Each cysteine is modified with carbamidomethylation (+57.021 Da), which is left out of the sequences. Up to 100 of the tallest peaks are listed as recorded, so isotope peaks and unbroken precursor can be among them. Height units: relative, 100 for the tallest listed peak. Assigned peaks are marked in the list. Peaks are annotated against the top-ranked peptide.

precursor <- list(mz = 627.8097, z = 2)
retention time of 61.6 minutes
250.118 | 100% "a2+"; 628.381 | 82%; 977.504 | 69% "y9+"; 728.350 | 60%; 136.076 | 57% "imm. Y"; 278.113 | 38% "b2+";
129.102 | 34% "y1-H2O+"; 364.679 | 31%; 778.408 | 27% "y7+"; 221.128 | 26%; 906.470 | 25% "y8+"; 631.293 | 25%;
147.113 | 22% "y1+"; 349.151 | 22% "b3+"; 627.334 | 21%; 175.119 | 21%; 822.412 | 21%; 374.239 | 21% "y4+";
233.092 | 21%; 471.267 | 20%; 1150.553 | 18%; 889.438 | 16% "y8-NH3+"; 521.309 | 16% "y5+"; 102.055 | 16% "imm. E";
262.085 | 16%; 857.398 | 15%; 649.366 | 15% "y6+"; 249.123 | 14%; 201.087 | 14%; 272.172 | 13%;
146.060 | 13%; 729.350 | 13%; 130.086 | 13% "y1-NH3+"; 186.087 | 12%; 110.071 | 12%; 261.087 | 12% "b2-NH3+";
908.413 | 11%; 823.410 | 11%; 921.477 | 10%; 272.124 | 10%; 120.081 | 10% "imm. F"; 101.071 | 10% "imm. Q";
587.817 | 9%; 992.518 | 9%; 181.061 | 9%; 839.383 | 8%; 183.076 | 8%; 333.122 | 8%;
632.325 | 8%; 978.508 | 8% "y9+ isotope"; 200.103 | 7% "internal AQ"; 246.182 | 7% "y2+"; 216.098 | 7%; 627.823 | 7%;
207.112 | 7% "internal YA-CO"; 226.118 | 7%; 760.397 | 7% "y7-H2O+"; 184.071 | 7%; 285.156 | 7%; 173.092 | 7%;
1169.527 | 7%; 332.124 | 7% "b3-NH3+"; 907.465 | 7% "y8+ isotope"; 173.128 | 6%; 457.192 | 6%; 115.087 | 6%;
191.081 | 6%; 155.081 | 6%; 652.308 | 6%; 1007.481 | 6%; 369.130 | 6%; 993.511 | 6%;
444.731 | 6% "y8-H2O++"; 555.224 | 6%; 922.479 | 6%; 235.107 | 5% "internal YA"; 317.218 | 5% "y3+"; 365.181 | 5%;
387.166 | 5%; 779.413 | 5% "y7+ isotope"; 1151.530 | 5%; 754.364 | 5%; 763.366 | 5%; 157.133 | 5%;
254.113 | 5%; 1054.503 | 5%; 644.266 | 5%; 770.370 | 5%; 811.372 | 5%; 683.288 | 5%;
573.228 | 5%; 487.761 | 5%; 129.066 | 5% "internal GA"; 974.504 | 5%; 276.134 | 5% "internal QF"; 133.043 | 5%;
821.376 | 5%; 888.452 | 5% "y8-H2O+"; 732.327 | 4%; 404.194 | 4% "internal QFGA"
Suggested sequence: NYAQEQFGAVK
P(correct): 0.99
Close rivals: -
Modifications: none
Chemical formula: C56H83N15O18
Error: +0.6 ppm
Bond coverage: 9 of 10
Protein's organism: Mus musculus
Neutral mass: 1253.605 Da

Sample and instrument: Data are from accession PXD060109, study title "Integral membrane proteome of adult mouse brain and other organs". The sample material stems from Mus musculus. Sample conditions: genotype: wild type; material: kidney; extract: integral membrane fraction (carbonate-extracted); time: adult. Proteins were cut into peptides with trypsin.